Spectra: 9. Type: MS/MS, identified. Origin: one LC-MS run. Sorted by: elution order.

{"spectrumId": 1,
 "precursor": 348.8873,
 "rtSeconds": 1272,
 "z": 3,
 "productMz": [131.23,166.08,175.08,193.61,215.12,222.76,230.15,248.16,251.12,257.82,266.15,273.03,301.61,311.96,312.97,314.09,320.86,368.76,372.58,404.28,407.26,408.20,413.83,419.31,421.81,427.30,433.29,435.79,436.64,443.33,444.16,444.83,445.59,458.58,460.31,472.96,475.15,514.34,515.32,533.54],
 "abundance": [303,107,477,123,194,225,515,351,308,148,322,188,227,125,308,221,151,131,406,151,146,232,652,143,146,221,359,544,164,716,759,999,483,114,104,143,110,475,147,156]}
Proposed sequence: [+229.1629]-AAAASLRR (prob. 99%)
Molecular formula: C41[13C]4H82N15[15N]O12; Theoretical neutral mass: 1043.6403 Da; Precursor mass error: -0.2 ppm; Intensity explained: 31%; Bond coverage: 4 of 7
Ions assigned: 444.16 y3, 443.33 b3, 435.79 b7^2, 175.08 y1, 514.34 b4, 266.15 y4^2, 301.61 y5^2 or b5^2, 515.32 b4 M+1

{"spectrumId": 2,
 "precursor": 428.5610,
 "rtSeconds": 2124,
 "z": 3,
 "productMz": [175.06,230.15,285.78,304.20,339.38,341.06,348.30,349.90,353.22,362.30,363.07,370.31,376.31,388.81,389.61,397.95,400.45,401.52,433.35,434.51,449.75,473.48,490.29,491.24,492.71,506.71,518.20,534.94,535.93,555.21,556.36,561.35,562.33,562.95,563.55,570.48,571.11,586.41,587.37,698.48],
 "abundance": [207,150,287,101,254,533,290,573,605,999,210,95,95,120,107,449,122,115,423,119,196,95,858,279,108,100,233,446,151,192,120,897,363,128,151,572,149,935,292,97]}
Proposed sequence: [+229.1629]-VAADHAWER (prob. 99%)
Molecular formula: C54[13C]4H87N16[15N]O16; Theoretical neutral mass: 1282.6621 Da; Precursor mass error: -0.7 ppm; Intensity explained: 53%; Bond coverage: 6 of 8; Protein's organism: Pelagomonas calceolata
Ions assigned: 362.30 b5^2, 586.41 b4, 561.35 y4, 490.29 y3, 349.90 y5^2, 397.95 b6^2, 562.33 y4 M+1, 587.37 b4 M+1, 491.24 y3 M+1, 175.06 y1, 555.21 b8^2, 400.45 b2, 388.81 b6-H2O^2, 304.20 y2, 698.48 y5

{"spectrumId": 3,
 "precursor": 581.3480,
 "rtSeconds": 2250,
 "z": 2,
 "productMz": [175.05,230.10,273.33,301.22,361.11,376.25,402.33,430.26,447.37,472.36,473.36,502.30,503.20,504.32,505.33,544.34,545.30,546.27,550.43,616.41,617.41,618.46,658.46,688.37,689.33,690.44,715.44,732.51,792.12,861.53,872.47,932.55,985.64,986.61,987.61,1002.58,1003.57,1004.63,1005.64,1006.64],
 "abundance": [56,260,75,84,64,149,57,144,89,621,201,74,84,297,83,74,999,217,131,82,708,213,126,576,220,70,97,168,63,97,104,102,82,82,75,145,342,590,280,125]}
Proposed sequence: [+229.1629]-AEDIGAK[+229.1629] (prob. 99%)
Molecular formula: C45[13C]8H90N10[15N]2O16; Theoretical neutral mass: 1160.6807 Da; Precursor mass error: +0.7 ppm; Intensity explained: 44%; Bond coverage: 6 of 6; Protein's organism: Pelagomonas calceolata
Ions assigned: 545.30 b3, 617.41 y4, 504.32 y3, 546.27 b3 M+1, 618.46 y4 M+1, 732.51 y5, 376.25 y1, 430.26 b2, 658.46 b4, 861.53 y6, 715.44 b5, 447.37 y2, 301.22 b1, 505.33 y3 M+1, 273.33 a1, 402.33 a2

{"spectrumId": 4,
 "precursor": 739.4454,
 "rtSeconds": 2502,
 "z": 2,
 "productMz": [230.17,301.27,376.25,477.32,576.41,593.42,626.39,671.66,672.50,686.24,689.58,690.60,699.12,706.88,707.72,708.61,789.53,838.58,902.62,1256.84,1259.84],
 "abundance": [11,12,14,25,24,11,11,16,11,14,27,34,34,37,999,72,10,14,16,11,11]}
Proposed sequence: [+229.1629]-AAGM[+15.9949]NVIVTK[+229.1629] (prob. 90%)
Molecular formula: C59[13C]8H118N14[15N]2O18S; Theoretical neutral mass: 1476.8740 Da; Precursor mass error: +1.5 ppm; Intensity explained: 8%; Bond coverage: 4 of 9; Protein's organism: Pelagomonas calceolata
Ions assigned: 690.60 b5, 689.58 y4, 477.32 y2, 301.27 b1, 789.53 b6

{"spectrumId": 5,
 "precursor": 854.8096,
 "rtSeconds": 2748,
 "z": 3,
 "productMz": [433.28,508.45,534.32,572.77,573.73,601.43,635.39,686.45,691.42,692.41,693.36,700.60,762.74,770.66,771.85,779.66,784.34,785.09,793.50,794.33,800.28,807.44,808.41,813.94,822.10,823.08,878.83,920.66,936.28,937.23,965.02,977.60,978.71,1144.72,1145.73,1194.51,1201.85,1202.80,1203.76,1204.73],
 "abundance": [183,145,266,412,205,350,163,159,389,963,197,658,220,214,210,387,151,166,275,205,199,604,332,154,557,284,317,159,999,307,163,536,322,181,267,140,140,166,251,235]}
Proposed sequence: [+229.1629]-AK[+229.1629]QQTEGPTWGIDGTTGK[+229.1629] (prob. 99%)
Molecular formula: C104[13C]12H187N26[15N]3O35; Theoretical neutral mass: 2561.4058 Da; Precursor mass error: +0.5 ppm; Intensity explained: 67%; Bond coverage: 11 of 17; Protein's organism: Pelagomonas calceolata
Ions assigned: 936.28 b13^2, 692.41 y5, 700.60 b9^2, 807.44 y6, 822.10 b11^2, 977.60 y8, 572.77 b6^2, 691.42 b9-H2O^2, 601.43 b7^2, 808.41 y6 M+1, 978.71 y8 M+1, 878.83 b12^2, 793.50 b10^2, 534.32 y3, 693.36 y5 M+1, 433.28 y2, 1144.72 b6, 635.39 y4, 920.66 y7, 508.45 b5^2, 1201.85 b7

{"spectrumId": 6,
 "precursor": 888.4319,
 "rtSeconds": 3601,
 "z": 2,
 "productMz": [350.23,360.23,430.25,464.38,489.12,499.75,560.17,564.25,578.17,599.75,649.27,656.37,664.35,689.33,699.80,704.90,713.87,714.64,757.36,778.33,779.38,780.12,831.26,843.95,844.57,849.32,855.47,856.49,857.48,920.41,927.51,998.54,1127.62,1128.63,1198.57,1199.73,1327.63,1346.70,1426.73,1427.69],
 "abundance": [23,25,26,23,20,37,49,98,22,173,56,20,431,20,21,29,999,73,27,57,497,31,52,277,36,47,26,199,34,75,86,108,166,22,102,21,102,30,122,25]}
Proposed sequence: [+229.1629]-EAPETVAAEAEVMEA (prob. 99%)
Molecular formula: C72[13C]4H123N16[15N]O29S; Theoretical neutral mass: 1774.8498 Da; Precursor mass error: -0.3 ppm; Intensity explained: 34%; Bond coverage: 10 of 14; Protein's organism: Pelagomonas calceolata
Ions assigned: 856.49 b6, 1127.62 b9, 1426.73 b12, 998.54 b8, 1327.63 b11, 1198.57 b10, 927.51 b7, 920.41 y9, 778.33 y7, 649.27 y6, 831.26 y8-H2O, 560.17 y5-H2O, 849.32 y8, 857.48 b6 M+1, 1346.70 y13, 757.36 b5, 430.25 b2, 1427.69 b12 M+1, 350.23 y3, 1128.63 b9 M+1, 578.17 y5, 1199.73 b10 M+1, 656.37 b4

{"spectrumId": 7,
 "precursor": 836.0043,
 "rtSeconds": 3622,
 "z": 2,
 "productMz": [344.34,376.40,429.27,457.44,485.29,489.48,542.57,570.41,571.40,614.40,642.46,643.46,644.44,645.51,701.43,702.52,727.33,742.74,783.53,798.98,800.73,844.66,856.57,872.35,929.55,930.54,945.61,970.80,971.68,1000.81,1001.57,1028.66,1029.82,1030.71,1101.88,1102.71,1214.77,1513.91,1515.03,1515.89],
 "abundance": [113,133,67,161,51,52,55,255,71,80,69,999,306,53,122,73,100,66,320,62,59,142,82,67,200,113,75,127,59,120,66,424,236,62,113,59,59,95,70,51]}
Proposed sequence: [+229.1629]-NLLMNGGVPGLK[+229.1629] (prob. 99%)
Molecular formula: C69[13C]8H133N17[15N]2O19S; Theoretical neutral mass: 1669.9955 Da; Precursor mass error: -0.9 ppm; Intensity explained: 73%; Bond coverage: 9 of 11; Protein's organism: Pelagomonas calceolata
Ions assigned: 643.46 y4, 1028.66 b8, 644.44 y4 M+1, 570.41 b3, 1029.82 b8 M+1, 929.55 b7, 457.44 b2, 844.66 a6, 376.40 y1, 970.80 y8, 701.43 b4, 344.34 b1, 930.54 b7 M+1, 1101.88 y9, 856.57 y7, 702.52 b4 M+1, 571.40 b3 M+1, 742.74 y5, 1214.77 y10, 971.68 y8 M+1, 1102.71 y9 M+1, 542.57 a3, 489.48 y2

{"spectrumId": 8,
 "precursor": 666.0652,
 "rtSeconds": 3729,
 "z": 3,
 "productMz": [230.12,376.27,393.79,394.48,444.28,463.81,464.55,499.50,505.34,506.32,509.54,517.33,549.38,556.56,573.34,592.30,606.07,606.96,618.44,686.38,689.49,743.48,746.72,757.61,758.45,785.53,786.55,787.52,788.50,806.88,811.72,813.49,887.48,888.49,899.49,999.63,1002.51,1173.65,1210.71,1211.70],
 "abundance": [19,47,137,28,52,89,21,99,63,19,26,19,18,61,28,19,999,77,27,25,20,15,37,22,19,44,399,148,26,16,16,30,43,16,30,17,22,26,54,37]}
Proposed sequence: [+229.1629]-AALEAQLANVPALEK[+229.1629] (prob. 99%)
Molecular formula: C84[13C]8H156N20[15N]2O26; Theoretical neutral mass: 1995.1770 Da; Precursor mass error: -1.6 ppm; Intensity explained: 80%; Bond coverage: 9 of 14; Protein's organism: Pelagomonas calceolata
Ions assigned: 606.07 b10^2, 786.55 y5, 787.52 y5 M+1, 393.79 y5^2, 499.50 b8^2, 463.81 b7^2, 505.34 y2, 556.56 b9^2, 1210.71 b10, 376.27 y1, 785.53 a6, 746.72 b13^2, 1211.70 b10 M+1, 813.49 b6, 618.44 y3, 689.49 y4, 506.32 y2 M+1, 999.63 y7

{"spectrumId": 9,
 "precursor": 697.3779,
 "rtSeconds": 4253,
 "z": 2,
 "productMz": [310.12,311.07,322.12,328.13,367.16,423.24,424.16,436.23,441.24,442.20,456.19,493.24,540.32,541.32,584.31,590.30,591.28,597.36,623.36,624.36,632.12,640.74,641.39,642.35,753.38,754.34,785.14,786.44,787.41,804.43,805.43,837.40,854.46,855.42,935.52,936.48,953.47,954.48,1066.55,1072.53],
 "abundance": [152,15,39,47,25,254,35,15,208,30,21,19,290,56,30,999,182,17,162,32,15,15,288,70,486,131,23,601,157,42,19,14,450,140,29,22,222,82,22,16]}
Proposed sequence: [+42.0106]-ALTLVTYPGNFR (prob. 99%)
Molecular formula: C65H100N16O18; Theoretical neutral mass: 1392.7402 Da; Precursor mass error: +0.8 ppm; Intensity explained: 97%; Bond coverage: 9 of 11; Protein's organism: Pelagomonas calceolata
Ions assigned: 590.30 y5, 786.44 b7-H2O, 753.38 y6, 854.46 y7, 540.32 b5, 641.39 b6, 423.24 b4-H2O, 953.47 y8, 441.24 b4, 591.28 y5 M+1, 623.36 b6-H2O, 787.41 b7-H2O M+1, 310.12 b3-H2O, 855.42 y7 M+1, 754.34 y6 M+1, 954.48 y8 M+1, 642.35 b6 M+1, 541.32 b5 M+1, 328.13 b3, 804.43 b7, 322.12 y2, 424.16 b4-H2O M+1, 442.20 b4 M+1, 584.31 y10^2, 935.52 y8-H2O, 1066.55 y9, 493.24 y4, 805.43 b7 M+1, 1072.53 b10, 436.23 y3, 837.40 y7-NH3

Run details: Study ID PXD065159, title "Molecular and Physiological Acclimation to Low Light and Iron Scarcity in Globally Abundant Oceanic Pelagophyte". Derived from Pelagomonas calceolata. Conditions of this sample: strain: CCMP1756; material: cells; medium: Aquil synthetic seawater; mixed conditions: iron replete, deplete and resupply at high and low light, day and night, plus pooled reference; fraction: 3. The protein sample was treated with trypsin for digestion. MS instrument: LTQ Orbitrap Velos | fragmentation: CID. Fragments were measured at unit resolution, so match them within 0.5 m/z.